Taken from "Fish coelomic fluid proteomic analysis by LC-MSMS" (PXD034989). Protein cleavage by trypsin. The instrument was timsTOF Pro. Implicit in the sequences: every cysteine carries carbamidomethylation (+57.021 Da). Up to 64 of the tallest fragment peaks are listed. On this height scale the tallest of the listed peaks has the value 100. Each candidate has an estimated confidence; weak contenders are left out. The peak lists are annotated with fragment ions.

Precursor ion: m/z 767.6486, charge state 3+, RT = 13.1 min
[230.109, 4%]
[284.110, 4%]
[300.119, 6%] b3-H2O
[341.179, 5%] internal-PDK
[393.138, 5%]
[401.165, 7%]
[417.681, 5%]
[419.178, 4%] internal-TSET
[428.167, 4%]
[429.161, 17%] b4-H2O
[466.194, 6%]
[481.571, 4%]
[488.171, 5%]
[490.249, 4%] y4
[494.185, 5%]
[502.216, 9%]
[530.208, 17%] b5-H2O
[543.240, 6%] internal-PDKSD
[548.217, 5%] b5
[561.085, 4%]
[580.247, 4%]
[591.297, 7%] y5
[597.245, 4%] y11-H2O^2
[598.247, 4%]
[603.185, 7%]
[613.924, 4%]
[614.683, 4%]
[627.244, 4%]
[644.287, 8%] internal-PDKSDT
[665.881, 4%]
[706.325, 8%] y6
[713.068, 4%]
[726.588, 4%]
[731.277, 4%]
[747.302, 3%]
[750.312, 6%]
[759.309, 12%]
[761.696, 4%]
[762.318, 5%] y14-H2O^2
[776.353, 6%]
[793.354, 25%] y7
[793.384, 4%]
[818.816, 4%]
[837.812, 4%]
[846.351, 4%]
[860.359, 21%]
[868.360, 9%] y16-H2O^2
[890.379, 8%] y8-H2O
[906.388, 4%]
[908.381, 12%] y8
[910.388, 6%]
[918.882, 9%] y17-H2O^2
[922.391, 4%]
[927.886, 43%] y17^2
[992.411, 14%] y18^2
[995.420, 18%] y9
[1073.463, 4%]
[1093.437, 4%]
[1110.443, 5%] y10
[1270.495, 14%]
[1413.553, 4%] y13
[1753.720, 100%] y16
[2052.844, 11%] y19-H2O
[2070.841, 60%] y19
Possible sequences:
1. ETSETPDKSDTDSDSDTDEVK (99%)
Elemental formula: C89H141N23O48; Calculated mass: 2299.9299 Da; Error: -2.6 ppm; Share of listed intensity explained: 67%; Observed mass: 2299.924 Da; Order taken from the database: E1-T2, P6-K8, S9-T11, D18-K21